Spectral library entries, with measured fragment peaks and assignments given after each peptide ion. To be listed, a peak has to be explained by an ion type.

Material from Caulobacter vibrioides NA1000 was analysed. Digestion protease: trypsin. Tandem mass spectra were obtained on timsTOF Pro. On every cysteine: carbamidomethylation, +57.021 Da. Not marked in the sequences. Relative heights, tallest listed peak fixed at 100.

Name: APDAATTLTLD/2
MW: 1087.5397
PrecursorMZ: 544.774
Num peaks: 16
284.119 13 b3
355.162 12 b4
426.199 14 b5
461.262 7 y4
509.231 20 b6-H2O
527.246 9 b6
610.280 13 b7-H2O
628.292 53 b7
645.337 4 y6-H2O
713.379 4 a8
723.362 20 b8-H2O
741.378 33 b8
814.426 9 a9
824.412 100 b9-H2O
842.424 41 b9
902.433 4 y9-H2O
Assignment confidence: very likely